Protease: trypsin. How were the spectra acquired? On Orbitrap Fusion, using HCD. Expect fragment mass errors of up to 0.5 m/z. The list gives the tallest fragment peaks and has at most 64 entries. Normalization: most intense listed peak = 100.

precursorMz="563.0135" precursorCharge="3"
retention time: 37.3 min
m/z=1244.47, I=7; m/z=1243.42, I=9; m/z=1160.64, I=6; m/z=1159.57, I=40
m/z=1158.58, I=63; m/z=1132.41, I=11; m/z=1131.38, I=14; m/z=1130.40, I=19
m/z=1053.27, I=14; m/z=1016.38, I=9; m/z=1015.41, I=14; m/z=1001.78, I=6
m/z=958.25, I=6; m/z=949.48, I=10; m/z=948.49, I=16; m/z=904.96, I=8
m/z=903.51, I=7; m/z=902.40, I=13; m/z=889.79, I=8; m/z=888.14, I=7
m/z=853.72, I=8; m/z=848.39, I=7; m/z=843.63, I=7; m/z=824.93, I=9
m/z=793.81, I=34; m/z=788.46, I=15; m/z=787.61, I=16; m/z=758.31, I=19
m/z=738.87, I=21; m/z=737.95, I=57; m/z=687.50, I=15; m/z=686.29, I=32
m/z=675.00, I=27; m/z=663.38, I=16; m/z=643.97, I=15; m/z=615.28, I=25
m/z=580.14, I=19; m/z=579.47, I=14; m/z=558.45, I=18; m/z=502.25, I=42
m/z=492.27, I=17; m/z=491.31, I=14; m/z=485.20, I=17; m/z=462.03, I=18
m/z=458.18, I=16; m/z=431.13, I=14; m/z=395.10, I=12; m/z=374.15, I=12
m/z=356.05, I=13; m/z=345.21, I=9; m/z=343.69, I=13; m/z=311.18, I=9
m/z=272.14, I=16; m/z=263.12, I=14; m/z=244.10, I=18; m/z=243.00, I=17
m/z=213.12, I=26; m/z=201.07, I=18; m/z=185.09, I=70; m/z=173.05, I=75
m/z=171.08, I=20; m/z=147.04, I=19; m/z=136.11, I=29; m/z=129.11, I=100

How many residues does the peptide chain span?
15 residues in total.

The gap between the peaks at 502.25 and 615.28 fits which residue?
They sit 113.03 apart, and that matches leucine or isoleucine (L/I) (residue mass 113.08).

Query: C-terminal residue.
K, lysine.

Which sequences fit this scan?
1. IVSTKPLYVALAQRK	0.99

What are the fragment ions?
129.11 -> y_1-H2O+; 185.09 -> a_2+; 1158.58 -> y_10+; 737.95 -> y_13++; 502.25 -> y_4+; 1159.57 -> y_10+ iso1; 686.29 -> y_6+; 136.11 -> imm(Y); 213.12 -> b_2+; 615.28 -> y_5+; 147.04 -> y_1+; 580.14 -> y_10++; 492.27 -> b_9-H2O++ or y_13+++; 485.20 -> y_4-NH3+; 948.49 -> y_8+; 787.61 -> y_14++; 272.14 -> a_3+; 643.97 -> y_11++; 431.13 -> y_3+; 343.69 -> y_6++; 902.40 -> b_8+; 949.48 -> y_8+ iso1; 903.51 -> b_8+ iso1

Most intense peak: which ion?
The ion y_1-H2O+ accounts for m/z 129.11: the last residue (K), charge 1+ after loss of water.

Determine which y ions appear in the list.
y1, y3, y4, y5, y6, y8, y10, y11, y13 and y14.

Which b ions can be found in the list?
b2 and b8.

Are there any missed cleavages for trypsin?
Missed cleavage count: 1; located after R14.